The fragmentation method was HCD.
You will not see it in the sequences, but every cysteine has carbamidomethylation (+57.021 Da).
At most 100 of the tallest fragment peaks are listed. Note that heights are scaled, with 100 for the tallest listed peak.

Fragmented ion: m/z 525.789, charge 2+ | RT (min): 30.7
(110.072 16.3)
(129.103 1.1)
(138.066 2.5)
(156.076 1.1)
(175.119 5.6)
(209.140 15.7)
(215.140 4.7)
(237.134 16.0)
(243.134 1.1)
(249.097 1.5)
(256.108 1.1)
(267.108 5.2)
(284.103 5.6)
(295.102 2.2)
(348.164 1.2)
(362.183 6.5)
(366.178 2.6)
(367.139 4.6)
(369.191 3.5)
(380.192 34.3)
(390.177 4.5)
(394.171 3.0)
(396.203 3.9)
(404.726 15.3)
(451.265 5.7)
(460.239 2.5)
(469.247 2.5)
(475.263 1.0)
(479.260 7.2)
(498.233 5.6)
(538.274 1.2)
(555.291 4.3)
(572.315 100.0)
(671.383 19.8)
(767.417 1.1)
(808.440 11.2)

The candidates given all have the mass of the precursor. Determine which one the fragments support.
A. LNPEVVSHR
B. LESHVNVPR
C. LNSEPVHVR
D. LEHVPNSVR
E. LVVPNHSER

Selected: D, LEHVPNSVR. Counting the matched b and y ions gives 2 for A, 5 for B, 2 for C, 10 for D and 2 for E.

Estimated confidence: near certain
Fragment ions: 572.315 is y5, 380.192 is b3, 671.383 is y6, 110.072 is H immonium, 237.134 is internal-HV, 209.140 is internal-HV-CO, 404.726 is y7 2+, 808.440 is y7, 479.260 is b4, 362.183 is b3-H2O, 451.265 is a4, 175.119 is y1, 267.108 is internal-EH, 215.140 is a2, 555.291 is y5-NH3, 366.178 is internal-EHV, 460.239 is y8-H2O 2+, 469.247 is y8 2+, 249.097 is internal-EH-H2O, 348.164 is internal-EHV-H2O, 243.134 is b2, 475.263 is y4